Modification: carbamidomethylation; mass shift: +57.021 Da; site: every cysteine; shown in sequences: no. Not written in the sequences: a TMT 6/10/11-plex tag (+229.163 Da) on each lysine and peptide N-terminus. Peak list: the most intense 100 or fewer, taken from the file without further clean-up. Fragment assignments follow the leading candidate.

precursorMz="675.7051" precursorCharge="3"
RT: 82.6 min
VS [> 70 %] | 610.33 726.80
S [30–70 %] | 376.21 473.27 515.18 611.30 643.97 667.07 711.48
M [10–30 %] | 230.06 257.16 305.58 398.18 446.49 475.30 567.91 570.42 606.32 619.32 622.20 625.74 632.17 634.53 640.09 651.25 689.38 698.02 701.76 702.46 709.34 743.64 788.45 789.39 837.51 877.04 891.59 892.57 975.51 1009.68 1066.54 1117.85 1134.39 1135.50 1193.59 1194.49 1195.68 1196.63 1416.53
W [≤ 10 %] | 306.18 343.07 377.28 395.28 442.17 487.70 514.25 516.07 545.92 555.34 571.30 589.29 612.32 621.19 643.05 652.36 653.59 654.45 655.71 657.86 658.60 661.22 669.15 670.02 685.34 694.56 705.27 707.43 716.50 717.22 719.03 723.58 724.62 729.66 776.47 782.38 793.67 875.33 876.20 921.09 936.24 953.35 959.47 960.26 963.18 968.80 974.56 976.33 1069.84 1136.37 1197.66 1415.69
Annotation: y1 376.21; y2²⁺ 257.16; y3 610.33; y6 891.59; y9²⁺ 619.32; b4 632.17; b5 689.38; b6 788.45; b8 974.56; b8²⁺ 487.70; b9 1134.39; b9²⁺ 567.91; b12 1415.69; y5-H2O 776.47; y10³⁺ or y6²⁺ 446.49; y3 iso1 611.30; b6 iso1 789.39; b9 iso1 1135.50
Call: FSPAGVEGCPALPHK
Chance of being right: 99%
Modified residues: only the fixed ones
Chemical formula: C86[13C]8H147N21[15N]2O24S
Theoretical neutral mass: 2024.0919 Da
Explained intensity: 28%
Bonds covered: 8 of 14
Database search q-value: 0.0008
Protein: Alpha-aminoadipic semialdehyde synthase, mitochondrial (AASS, Q9UDR5)
Taxon: Homo sapiens
Precursor neutral mass: 2024.093 Da
Order not shown by the fragments: F1-A4, E7-G8, P10-L12

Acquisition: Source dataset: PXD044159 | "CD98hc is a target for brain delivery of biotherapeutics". Taxonomy: Homo sapiens. The peptides come from proteins digested with trypsin. Acquired on Orbitrap Fusion with CID. MS2 resolution: low (0.5 m/z tolerance).